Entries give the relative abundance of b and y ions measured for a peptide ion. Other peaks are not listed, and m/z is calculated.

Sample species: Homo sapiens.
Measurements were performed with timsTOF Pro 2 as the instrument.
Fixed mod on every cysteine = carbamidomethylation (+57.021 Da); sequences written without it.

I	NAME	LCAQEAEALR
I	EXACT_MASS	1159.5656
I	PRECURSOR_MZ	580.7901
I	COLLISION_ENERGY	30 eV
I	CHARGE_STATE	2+
[175.119, 8%] = y1
[345.159, 53%] = b3
[359.240, 45%] = y3
[473.218, 51%] = b4
[488.283, 36%] = y4
[559.320, 27%] = y5
[688.362, 25%] = y6
[816.421, 39%] = y7
[887.458, 100%] = y8
[986.461, 26%] = b9
[1047.489, 27%] = y9

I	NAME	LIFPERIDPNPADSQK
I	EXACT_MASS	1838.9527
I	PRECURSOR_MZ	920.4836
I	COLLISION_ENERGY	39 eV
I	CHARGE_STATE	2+
[275.171, 90%] = y2
[362.203, 100%] = y3
[756.440, 85%] = b6
[856.416, 66%] = y8
[984.551, 78%] = b8

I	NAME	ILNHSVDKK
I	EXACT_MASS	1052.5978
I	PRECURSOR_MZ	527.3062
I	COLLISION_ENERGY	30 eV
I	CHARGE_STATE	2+
[227.175, 93%] = b2
[275.208, 94%] = y2
[390.235, 67%] = y3
[478.277, 45%] = b4
[489.303, 92%] = y4
[565.309, 73%] = b5
[576.335, 27%] = y5
[664.378, 100%] = b6
[713.394, 35%] = y6
[779.405, 66%] = b7
[827.437, 72%] = y7
[907.500, 43%] = b8
[940.521, 69%] = y8

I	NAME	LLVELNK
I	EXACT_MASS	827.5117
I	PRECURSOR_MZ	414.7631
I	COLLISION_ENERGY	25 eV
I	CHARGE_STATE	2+
[227.175, 7%] = b2
[261.156, 16%] = y2
[374.240, 13%] = y3
[455.286, 5%] = b4
[503.282, 17%] = y4
[568.370, 11%] = b5
[602.351, 100%] = y5
[682.413, 9%] = b6
[715.435, 26%] = y6

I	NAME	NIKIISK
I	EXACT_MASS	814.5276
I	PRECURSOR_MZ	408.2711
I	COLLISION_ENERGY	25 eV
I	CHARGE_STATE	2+
[228.134, 19%] = b2
[234.145, 28%] = y2
[347.229, 15%] = y3
[356.229, 12%] = b3
[460.313, 51%] = y4
[469.313, 28%] = b4
[582.397, 22%] = b5
[588.408, 100%] = y5
[669.429, 9%] = b6
[701.492, 35%] = y6

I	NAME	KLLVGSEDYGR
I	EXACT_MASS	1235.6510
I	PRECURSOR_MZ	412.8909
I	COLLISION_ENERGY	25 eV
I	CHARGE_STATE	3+
[232.140, 53%] = y2
[242.186, 13%] = b2
[355.270, 18%] = b3
[395.204, 46%] = y3
[421.735, 27%] = b8++
[441.701, 31%] = y8++
[454.339, 29%] = b4
[510.231, 100%] = y4
[511.360, 39%] = b5
[554.785, 23%] = y10++
[598.392, 16%] = b6
[639.273, 78%] = y5
[726.305, 16%] = y6
[727.435, 3%] = b7
[783.327, 21%] = y7
[842.462, 41%] = b8